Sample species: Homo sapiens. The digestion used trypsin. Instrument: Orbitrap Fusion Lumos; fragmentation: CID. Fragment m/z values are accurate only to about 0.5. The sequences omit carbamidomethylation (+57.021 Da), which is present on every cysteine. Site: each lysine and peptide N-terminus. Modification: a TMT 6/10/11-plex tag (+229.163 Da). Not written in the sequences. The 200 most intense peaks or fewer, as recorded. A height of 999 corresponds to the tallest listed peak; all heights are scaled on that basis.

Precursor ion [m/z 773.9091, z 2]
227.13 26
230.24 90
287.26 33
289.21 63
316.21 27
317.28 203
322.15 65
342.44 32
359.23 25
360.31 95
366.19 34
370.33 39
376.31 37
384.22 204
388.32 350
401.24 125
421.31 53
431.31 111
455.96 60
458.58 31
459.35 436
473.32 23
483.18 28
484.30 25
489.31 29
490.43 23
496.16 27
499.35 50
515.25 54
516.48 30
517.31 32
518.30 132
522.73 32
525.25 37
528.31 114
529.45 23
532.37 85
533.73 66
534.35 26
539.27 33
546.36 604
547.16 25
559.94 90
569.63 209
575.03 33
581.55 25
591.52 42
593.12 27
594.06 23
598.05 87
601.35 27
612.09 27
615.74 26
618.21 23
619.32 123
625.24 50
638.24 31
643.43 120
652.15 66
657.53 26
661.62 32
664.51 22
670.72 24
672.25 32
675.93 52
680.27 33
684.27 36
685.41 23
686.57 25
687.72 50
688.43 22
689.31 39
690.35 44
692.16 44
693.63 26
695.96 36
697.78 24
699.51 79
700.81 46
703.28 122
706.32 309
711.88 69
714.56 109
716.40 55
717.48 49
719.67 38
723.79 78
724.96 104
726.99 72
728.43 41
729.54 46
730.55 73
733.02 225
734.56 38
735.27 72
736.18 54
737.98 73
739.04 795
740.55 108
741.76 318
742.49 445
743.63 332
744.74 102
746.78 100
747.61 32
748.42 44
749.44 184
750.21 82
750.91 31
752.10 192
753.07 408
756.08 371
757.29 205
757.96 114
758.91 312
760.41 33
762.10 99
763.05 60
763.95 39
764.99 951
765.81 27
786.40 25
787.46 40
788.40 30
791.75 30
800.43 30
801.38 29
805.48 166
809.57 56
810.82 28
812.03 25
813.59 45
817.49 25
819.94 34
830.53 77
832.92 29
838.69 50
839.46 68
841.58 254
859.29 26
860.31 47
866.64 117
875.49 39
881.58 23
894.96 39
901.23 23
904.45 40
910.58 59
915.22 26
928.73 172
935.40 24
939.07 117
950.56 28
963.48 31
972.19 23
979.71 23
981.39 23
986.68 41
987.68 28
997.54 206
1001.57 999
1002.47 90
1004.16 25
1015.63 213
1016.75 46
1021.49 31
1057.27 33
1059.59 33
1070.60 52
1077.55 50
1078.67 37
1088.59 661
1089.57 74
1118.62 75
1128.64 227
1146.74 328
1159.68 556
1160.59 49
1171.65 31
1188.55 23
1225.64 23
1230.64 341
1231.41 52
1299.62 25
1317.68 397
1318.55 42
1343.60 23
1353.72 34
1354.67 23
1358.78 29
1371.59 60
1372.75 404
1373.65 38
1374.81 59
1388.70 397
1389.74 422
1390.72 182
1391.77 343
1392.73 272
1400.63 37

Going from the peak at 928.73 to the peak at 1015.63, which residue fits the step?
The match is serine (S): gap 86.90, residue mass 87.03.

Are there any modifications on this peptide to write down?
None.

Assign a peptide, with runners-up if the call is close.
{"SAASPVVSSMPER": "99%"}

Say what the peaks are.
y9 (1001.57) | precursor-H2O²⁺ (764.99) | y10 (1088.59) | b4 (546.36) | y11 (1159.68) | b6 (742.49) | b3 (459.35) | b12 (1372.75) | b2 (388.32) | y12 (1230.64) | b10 (1146.74) | y6 (706.32) | b7 (841.58) | b10-H2O (1128.64) | b9 (1015.63) | b9-H2O (997.54) | y3-NH3 (384.22) | b1 (317.28) | b8 (928.73) | y7 (805.48) | a4 (518.30) | y3 (401.24) | y5 (619.32) | b5 (643.43) | b4-H2O (528.31) | a3 (431.31) | a2 (360.31) | y9+i (1002.47) | y4 (532.37) | y10+i (1089.57) | b8-H2O (910.58) | y4-NH3 (515.25) | y10-H2O (1070.60) | y11+i (1160.59) | b9+i (1016.75) | y7-H2O (787.46) | b2-H2O (370.33) | y6-NH3 (689.31) | b12+i (1373.65) | y5-H2O (601.35) | b4-H2O+i (529.45)

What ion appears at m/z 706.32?
m/z 706.32 is due to y6, that is, the last 6 residues (SSMPER), charge 1+.

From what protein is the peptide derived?
Protein SON (SON, P18583), residues 1766 to 1778.